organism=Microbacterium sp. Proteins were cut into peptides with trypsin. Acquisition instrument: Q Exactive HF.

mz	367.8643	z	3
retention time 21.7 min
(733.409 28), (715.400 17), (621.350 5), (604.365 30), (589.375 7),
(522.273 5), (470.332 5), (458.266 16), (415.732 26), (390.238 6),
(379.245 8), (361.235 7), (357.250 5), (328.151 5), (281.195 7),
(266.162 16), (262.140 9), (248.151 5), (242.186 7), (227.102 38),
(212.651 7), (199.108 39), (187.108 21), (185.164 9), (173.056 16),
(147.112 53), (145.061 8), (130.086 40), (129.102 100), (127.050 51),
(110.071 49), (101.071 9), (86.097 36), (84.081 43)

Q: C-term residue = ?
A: Lysine (K).

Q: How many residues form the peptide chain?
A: Peptide length = 10 residues.

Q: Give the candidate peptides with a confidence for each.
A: GDVPETLKDK (prob. 0.99)

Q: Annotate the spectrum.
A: 129.102: y1-H2O, 147.112: y1, 84.081: Imm-K-NH3, 130.086: y1-NH3, 86.097: Imm-L/I, 604.365: y5, 733.409: y6, 415.732: y7++, 187.108: y3-NH3++, 715.400: y6-H2O, 173.056: b2, 262.140: y2, 145.061: a2, 390.238: y3, 328.151: PET internal

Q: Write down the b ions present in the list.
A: b2.

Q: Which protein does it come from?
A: NDP-hexose 4-ketoreductase (NS220_05390, A0A147EZZ6, Microbacterium testaceum), residues 237 to 246; it is shared, with other genes numbering 5.

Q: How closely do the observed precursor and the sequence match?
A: The m/z calculates to 367.8644, so the error is -0.3 ppm.